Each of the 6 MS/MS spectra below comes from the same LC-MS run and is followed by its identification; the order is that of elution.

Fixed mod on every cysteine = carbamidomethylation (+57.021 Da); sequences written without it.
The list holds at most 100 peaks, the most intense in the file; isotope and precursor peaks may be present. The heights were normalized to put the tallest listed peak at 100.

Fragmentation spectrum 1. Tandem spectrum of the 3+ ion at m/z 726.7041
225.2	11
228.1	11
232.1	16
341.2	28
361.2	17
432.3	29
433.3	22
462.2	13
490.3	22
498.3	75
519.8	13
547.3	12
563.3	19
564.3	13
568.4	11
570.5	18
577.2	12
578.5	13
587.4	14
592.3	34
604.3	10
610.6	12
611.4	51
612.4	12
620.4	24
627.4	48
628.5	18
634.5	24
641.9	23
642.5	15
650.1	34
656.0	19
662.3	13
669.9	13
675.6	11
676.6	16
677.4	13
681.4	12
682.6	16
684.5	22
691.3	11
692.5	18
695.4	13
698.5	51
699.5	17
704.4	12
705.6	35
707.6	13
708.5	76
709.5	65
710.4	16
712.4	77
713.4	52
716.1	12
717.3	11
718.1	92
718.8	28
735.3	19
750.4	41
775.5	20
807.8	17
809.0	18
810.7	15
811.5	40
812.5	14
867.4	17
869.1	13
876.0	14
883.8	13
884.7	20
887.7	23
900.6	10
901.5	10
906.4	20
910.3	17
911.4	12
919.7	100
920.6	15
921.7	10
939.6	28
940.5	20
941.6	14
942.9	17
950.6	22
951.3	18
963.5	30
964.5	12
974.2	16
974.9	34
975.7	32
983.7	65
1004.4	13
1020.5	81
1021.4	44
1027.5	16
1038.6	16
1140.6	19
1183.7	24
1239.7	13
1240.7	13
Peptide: LVQAM(+15.99)DEHSLVQVTLHEGR
Confidence in the match: 99%
Fragment matches:
ion	m/z
y(2)	232.1
y(3)	361.2
y(4)	498.3
y(5)	611.4
y(6)	712.4
y(7)	811.5
y(8)	939.6
y(9)	1038.6
y(9)^2+	519.8
y(14)^2+	810.7
y(16)^2+	919.7
y(17)^2+	983.7
b(3)	341.2
b(9)	1027.5
b(10)	1140.6
b(11)	1239.7
b(12)^2+	684.5
b(17)^2+	974.2
b(17)^3+	650.1
y(6)-17	695.4
y(5) isotope	612.4
y(7) isotope	812.5
b(11) isotope	1240.7

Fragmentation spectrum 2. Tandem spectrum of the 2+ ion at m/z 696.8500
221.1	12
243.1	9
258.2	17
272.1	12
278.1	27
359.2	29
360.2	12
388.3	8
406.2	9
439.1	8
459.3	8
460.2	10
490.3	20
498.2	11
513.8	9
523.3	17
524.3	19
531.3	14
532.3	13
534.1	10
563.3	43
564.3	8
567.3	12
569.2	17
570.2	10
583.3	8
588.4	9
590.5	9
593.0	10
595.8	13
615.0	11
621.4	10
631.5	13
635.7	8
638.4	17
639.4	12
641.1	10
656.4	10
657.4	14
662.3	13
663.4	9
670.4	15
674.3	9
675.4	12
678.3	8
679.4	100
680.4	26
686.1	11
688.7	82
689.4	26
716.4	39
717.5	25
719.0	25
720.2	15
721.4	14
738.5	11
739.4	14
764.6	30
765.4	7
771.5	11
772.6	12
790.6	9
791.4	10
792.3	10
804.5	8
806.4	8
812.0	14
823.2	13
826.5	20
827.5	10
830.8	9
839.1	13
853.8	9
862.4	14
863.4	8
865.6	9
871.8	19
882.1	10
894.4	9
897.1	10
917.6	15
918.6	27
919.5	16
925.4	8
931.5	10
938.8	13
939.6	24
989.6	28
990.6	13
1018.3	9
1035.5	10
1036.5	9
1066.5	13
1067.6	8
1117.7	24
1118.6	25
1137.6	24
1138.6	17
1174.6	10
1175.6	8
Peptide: IDVFQAGMATSPR
Confidence in the match: 90%
Fragment matches:
ion	m/z
y(2)	272.1
y(3)	359.2
y(4)	460.2
y(5)	531.3
y(6)	662.3
y(8)	790.6
y(9)	918.6
y(11)^2+	583.3
b(6)	674.3
b(8)	862.4
b(6)-18	656.4
prec-17^2+	688.7
b(8) isotope	863.4
y(9) isotope	919.5

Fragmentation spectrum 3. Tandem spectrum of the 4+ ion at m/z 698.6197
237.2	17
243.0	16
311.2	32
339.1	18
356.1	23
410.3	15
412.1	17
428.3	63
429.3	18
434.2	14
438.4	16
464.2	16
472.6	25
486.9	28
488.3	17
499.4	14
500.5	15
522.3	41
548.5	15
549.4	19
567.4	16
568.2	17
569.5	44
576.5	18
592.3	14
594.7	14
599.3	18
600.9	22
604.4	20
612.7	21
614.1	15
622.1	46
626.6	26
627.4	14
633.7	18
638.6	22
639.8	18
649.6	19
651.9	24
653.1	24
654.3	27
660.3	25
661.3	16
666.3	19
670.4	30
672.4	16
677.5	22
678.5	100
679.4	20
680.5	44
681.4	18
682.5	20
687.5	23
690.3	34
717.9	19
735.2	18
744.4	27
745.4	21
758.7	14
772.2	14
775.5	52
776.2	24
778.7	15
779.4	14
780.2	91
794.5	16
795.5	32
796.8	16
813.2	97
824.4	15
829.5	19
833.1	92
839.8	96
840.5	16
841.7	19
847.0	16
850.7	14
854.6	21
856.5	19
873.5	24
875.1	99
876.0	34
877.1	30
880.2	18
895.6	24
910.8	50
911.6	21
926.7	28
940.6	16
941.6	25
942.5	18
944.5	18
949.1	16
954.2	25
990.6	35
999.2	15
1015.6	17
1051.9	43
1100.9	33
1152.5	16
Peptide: GNALVHVSGHAAQGELLYAYNVVRPR
Confidence in the match: 90%
Fragment matches:
ion	m/z
y(3)	428.3
y(9)^2+	569.5
y(13)^2+	775.5
y(14)^2+	839.8
y(15)^2+	875.1
y(16)^2+	910.8
y(20)^2+	1100.9
y(22)^3+	813.2
b(3)	243.0
b(4)	356.1
b(6)	592.3
b(10)^2+	486.9
b(11)^2+	522.3
b(13)^2+	622.1
y(3)-18	410.3
y(3) isotope	429.3

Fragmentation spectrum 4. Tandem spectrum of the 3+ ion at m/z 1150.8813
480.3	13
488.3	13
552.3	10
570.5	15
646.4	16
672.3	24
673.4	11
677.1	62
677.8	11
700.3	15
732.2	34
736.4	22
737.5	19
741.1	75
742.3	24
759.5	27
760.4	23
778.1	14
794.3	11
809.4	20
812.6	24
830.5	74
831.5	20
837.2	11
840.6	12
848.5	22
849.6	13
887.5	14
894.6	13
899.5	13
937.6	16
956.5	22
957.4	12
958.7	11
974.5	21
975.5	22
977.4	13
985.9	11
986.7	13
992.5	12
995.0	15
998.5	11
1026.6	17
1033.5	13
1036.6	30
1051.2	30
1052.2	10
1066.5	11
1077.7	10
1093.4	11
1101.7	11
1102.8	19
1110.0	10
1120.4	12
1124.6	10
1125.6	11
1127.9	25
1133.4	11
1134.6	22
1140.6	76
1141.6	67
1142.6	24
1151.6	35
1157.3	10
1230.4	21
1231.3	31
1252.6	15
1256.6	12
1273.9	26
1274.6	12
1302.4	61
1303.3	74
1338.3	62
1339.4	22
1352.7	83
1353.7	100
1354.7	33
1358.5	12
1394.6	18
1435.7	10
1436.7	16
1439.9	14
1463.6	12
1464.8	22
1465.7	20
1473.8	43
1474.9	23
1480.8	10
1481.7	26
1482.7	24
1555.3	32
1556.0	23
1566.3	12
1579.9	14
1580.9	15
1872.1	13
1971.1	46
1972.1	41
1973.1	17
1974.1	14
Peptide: GATIYGTLAGSGISADAHDIVQPDPSGYGQASAM(+15.99)R
Confidence in the match: 90%
Fragment matches:
ion	m/z
y(4)	480.3
y(7)	736.4
y(8)	899.5
y(9)	956.5
y(11)	1140.6
y(13)	1352.7
y(13)^2+	677.1
y(14)	1480.8
y(14)^2+	741.1
y(15)	1579.9
y(21)^2+	1101.7
y(24)^2+	1230.4
y(25)^2+	1273.9
y(26)^2+	1302.4
y(28)^2+	1394.6
b(9)	848.5
b(11)	992.5
b(20)	1872.1
b(21)	1971.1
b(28)^2+	1358.5
b(5)-18	488.3
b(7)-18	646.4
b(8)-18	759.5
b(9)-18	830.5
b(10)-18	887.5
b(9)-18 isotope	831.5
b(9) isotope	849.6
y(9) isotope	957.4
y(11) isotope	1141.6
y(15) isotope	1580.9
b(21) isotope	1972.1

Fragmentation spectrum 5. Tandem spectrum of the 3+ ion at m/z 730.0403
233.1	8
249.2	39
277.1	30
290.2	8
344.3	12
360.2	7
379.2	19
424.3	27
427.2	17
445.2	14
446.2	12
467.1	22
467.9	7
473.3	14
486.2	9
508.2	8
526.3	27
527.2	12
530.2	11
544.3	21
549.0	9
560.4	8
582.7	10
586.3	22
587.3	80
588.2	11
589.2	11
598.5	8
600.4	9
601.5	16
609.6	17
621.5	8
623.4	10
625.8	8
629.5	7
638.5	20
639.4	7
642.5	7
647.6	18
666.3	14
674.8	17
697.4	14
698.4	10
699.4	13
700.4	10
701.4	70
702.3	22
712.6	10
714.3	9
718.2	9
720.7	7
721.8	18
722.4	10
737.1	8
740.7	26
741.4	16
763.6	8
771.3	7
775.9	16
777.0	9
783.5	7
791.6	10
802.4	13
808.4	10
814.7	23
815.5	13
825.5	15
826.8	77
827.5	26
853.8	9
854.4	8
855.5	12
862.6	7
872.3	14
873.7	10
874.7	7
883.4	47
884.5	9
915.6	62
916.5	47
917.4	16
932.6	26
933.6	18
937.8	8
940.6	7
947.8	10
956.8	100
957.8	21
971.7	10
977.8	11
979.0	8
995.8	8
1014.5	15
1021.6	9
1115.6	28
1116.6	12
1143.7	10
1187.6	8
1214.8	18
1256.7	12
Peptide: YLFLTAMHDRNEVLYFR
Confidence in the match: 99%
Fragment matches:
ion	m/z
y(4)	598.5
y(5)	697.4
y(7)	940.6
y(8)^2+	549.0
y(11)^2+	740.7
y(12)^2+	775.9
y(13)^2+	826.8
y(14)^2+	883.4
y(15)^2+	956.8
b(2)	277.1
b(3)	424.3
b(5)	638.5
a(2)	249.2
b(5) isotope	639.4

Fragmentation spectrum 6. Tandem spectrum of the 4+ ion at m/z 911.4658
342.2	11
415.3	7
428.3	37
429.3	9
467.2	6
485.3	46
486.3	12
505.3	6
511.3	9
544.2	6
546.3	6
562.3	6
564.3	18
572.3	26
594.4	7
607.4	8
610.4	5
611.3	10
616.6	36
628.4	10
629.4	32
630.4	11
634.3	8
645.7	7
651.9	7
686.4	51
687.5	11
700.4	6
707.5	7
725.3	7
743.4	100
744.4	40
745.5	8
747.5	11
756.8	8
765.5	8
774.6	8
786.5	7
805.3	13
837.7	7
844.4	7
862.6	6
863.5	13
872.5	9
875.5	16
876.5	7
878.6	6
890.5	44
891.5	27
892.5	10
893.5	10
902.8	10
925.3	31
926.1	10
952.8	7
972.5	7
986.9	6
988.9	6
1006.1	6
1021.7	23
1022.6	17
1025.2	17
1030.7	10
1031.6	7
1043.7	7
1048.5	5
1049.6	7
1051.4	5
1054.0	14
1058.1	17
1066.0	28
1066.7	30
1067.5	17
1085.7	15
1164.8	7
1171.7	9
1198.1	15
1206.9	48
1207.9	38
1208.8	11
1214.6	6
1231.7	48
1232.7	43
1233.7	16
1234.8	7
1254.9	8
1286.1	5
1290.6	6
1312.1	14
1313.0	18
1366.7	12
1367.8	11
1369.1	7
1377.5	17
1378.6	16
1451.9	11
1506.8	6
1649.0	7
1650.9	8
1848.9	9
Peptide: VTVNDVAYDVDVDVDKTPNAPLAPIMFGGGSGPALK
Confidence in the match: 90%
Fragment matches:
ion	m/z
y(4)	428.3
y(5)	485.3
y(6)	572.3
y(7)	629.4
y(8)	686.4
y(9)	743.4
y(10)	890.5
y(13)	1231.7
y(13)^2+	616.6
y(14)^2+	651.9
b(6)	628.4
b(8)	862.6
b(12)	1290.6
b(17)	1848.9
b(17)^2+	925.3
b(19)^2+	1030.7
b(20)^2+	1066.0
b(23)^2+	1206.9
b(25)^2+	1312.1
b(26)^2+	1377.5
y(9)-18	725.3
y(10)-18	872.5
y(13)-17	1214.6
b(6)-18	610.4
b(8)-18	844.4
a(10)	1048.5
y(11)^2+ or b(5)-18	511.3
b(6)-17 or y(7)-18	611.3
y(11) or b(19)-18^2+	1021.7
y(4) isotope	429.3
y(5) isotope	486.3
y(7) isotope	630.4
y(8) isotope	687.5
y(9) isotope	744.4
y(10) isotope	891.5
y(13) isotope	1232.7

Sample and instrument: Species sampled: Cutibacterium granulosum DSM 20700. The protein sample was treated with trypsin for digestion. The mass spectrometer used was Orbitrap Fusion Lumos, with CID as the fragmentation method. The fragment scans are low resolution (about ±0.5 m/z).